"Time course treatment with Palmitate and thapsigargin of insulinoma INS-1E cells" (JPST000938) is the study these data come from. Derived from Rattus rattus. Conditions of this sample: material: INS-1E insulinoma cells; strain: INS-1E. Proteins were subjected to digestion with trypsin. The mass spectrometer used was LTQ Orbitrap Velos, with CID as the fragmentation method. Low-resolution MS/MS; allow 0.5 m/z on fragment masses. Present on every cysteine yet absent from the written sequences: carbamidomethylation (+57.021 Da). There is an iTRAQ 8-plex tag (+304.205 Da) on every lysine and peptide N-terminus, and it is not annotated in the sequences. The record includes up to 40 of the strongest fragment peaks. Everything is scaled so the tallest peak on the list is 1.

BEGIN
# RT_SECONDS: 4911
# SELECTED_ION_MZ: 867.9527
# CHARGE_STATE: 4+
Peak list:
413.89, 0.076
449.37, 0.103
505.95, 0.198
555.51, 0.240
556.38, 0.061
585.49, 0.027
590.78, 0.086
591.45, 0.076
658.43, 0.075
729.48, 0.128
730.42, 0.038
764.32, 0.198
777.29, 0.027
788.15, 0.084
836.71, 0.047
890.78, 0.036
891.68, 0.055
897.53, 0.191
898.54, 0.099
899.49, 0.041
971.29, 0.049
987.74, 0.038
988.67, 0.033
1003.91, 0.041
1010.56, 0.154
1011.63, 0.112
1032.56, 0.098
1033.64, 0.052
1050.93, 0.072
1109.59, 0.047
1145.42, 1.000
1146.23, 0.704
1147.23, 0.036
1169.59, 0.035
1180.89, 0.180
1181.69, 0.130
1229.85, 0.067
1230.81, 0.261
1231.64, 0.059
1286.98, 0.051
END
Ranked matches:
#1 YM[Oxidation]NPAIVAPDAFDIIDLSAGGQLTTDQRR (60%)
#2 something else (40%)
Interpreted peaks:
y21²⁺: 1145.42
b7²⁺: 555.51
b6²⁺: 505.95
b5: 897.53
y22²⁺ or b8: 1180.89
b6: 1010.56
b3: 729.48
b6 isotope: 1011.63
b5²⁺: 449.37
b5 isotope: 898.54
y5-NH3: 658.43
y24²⁺: 1286.98
b7: 1109.59
y18²⁺: 1003.91
b3 isotope: 730.42
b19²⁺: 1169.59